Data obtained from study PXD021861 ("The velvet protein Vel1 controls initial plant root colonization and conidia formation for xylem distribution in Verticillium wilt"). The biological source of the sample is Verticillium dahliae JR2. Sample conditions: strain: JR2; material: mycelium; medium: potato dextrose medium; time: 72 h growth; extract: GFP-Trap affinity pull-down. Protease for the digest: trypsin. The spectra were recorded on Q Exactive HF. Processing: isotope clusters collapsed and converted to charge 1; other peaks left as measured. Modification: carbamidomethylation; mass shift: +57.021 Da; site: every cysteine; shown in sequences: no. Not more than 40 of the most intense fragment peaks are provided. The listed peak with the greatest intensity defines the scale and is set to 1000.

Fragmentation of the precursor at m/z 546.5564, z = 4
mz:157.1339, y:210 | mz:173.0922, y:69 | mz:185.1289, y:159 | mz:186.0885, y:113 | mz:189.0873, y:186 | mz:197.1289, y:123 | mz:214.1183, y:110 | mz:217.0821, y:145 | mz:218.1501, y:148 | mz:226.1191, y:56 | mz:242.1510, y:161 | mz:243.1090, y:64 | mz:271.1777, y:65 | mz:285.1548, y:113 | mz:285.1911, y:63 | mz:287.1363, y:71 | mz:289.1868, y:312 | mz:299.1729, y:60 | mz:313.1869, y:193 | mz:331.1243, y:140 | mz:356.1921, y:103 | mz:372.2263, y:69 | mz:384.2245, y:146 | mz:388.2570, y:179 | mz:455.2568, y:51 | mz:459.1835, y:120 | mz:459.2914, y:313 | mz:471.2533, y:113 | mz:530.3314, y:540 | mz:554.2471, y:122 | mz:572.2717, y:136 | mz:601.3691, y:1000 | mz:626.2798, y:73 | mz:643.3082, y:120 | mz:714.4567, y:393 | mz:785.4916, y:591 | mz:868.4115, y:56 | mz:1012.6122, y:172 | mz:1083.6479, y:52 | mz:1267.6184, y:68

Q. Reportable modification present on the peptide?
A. No, nothing to report.

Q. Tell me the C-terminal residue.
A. That is lysine (K).

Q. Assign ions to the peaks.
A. 157.13: internal IA-CO; 173.09: internal AT; 185.13: internal IA; 186.09: internal NA; 189.09: a2; 214.12: internal AAA; 217.08: b2; 218.15: y2; 242.15: internal AGI; 243.11: internal NAG; 271.18: y3-H2O; 287.14: internal TAGG; 289.19: y3; 299.17: internal AGGI; 313.19: internal AGIA; 331.12: b3; 356.19: internal NAGI; 388.26: y4; 459.18: b5; 459.29: y5; 530.33: y6; 554.25: b6-H2O; 572.27: b6; 601.37: y7; 626.28: b7-NH3; 643.31: b7; 714.46: y8; 785.49: y9; 868.41: b10-H2O; 1012.61: y12; 1083.65: y13; 1267.62: b15-H2O

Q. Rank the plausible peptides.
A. SENAGIAATAITAGGIALAAAVAAK (secure)

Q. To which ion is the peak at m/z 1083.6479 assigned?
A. What appears at m/z 1083.6479 is y13, namely the last 13 residues (AGGIALAAAVAAK), charge 1+.

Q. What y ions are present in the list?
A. y2, y3, y4, y5, y6, y7, y8, y9, y12 and y13.

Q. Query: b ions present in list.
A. b2, b3, b5, b6 and b7.